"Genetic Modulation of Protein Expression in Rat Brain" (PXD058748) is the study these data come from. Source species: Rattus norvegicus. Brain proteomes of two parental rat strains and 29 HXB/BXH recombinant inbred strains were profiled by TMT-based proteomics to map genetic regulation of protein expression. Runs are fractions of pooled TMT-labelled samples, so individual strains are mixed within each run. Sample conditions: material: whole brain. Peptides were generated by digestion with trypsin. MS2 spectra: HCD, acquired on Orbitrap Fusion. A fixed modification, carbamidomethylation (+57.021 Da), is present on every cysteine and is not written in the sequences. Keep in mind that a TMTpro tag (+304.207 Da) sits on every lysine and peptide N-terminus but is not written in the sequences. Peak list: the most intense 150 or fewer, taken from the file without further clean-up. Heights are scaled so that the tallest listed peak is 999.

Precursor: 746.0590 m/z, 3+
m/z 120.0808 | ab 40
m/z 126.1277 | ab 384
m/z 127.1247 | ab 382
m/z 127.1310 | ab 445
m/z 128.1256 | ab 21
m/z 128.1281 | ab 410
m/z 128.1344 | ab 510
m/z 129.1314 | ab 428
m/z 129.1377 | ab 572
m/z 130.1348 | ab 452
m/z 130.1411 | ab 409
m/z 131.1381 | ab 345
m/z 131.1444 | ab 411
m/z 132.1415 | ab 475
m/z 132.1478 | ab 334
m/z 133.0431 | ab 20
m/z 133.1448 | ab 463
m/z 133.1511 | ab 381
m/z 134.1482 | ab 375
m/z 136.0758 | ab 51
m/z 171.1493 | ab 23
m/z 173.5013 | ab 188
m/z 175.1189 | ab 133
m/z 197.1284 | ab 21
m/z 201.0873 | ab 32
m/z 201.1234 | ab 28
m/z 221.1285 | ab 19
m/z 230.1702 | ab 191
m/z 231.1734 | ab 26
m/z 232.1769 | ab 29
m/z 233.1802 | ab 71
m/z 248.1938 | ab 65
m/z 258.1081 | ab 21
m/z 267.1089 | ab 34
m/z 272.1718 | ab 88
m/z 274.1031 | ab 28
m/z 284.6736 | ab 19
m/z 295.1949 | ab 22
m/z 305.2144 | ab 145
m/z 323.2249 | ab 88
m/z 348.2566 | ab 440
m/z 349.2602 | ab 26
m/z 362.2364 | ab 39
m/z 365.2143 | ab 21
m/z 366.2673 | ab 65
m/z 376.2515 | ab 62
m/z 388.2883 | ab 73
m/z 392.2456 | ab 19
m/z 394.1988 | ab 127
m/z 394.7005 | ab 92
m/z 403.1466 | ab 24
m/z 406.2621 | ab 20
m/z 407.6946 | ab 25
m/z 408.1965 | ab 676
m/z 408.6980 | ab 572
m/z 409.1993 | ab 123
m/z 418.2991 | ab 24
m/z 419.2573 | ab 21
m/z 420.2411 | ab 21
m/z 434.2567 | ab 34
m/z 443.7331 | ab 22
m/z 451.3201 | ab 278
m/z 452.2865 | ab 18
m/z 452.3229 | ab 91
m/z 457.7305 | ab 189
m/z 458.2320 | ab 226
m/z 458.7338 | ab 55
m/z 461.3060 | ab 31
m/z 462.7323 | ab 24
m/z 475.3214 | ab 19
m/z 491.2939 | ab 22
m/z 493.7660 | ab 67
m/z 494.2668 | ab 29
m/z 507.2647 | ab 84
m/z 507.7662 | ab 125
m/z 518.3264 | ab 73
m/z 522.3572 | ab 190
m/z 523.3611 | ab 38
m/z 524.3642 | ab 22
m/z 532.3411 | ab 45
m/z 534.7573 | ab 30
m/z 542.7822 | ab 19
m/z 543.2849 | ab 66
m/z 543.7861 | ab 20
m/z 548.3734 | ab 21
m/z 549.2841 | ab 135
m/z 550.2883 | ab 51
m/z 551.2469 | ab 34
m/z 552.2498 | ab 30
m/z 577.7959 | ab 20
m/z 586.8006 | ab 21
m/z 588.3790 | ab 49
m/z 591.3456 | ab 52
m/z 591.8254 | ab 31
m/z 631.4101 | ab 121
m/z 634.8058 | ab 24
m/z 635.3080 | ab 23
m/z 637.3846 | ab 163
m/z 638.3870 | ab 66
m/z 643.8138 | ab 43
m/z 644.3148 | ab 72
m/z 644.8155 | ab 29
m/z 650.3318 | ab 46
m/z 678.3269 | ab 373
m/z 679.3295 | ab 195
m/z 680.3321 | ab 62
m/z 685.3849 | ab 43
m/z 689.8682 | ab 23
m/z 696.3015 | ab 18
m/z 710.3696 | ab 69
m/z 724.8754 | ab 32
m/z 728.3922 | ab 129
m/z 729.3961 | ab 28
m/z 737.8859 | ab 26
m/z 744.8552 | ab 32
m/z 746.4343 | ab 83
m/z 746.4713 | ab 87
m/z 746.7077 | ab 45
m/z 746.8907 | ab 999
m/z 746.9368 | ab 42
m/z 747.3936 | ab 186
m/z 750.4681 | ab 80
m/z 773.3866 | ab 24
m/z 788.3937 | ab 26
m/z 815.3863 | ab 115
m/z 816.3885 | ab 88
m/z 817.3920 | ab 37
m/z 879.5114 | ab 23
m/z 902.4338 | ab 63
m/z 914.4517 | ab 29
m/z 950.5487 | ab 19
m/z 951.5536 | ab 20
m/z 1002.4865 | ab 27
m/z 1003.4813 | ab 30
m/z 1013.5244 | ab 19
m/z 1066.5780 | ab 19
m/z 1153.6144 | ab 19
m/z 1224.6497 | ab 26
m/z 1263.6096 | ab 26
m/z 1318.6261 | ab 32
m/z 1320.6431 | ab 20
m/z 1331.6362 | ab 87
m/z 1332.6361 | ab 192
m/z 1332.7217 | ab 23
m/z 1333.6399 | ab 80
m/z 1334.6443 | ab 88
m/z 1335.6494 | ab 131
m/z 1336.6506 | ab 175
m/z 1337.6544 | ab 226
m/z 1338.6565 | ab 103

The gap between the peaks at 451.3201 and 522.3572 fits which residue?
Gap 71.0371: alanine (A), residue mass 71.0371.

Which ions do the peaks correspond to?
451.3201 -> y1, 522.3572 -> y2, 637.3846 -> y3, 750.4681 -> y4, 879.5114 -> y5, 950.5487 -> y6, 434.2567 -> b1, 549.2841 -> b2, 678.3269 -> b3, 815.3863 -> b4, 408.1965 -> b4++, 914.4517 -> b5, 457.7305 -> b5++, 1013.5244 -> b6, 507.2647 -> b6++, 542.7822 -> b7++, 643.8138 -> b9++, 634.8058 -> b9-H2O++, 406.2621 -> a1, 650.3318 -> a3, 274.1031 -> int ASD, 403.1466 -> int SDAE, 305.2144 -> tag ion, 126.1277 -> reporter, 127.1247 -> reporter, 127.1310 -> reporter, 128.1256 -> reporter, 128.1281 -> reporter, 128.1344 -> reporter, 129.1314 -> reporter, 129.1377 -> reporter, 130.1348 -> reporter, 130.1411 -> reporter, 131.1381 -> reporter, 131.1444 -> reporter, 132.1415 -> reporter, 132.1478 -> reporter, 133.1448 -> reporter, 133.1511 -> reporter, 134.1482 -> reporter, 408.6980 -> b4++ isotope, 409.1993 -> b4++ 2nd isotope, 452.3229 -> y1 isotope, 523.3611 -> y2 isotope, 524.3642 -> y2 2nd isotope, 550.2883 -> b2 isotope, 635.3080 -> b9-H2O++ isotope, 638.3870 -> y3 isotope, 679.3295 -> b3 isotope, 680.3321 -> b3 2nd isotope, 816.3885 -> b4 isotope, 817.3920 -> b4 2nd isotope, 951.5536 -> y6 isotope

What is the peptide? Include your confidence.
EDEHVVASDAELDAK (confidence 0.99)

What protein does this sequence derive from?
Islet cell autoantigen 1-like protein (Ica1l, Q6RUG5), residues 38 to 52.

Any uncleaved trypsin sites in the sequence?
Zero.

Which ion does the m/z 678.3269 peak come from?
m/z 678.3269 represents b3, namely the first 3 residues (EDE), charge 1+.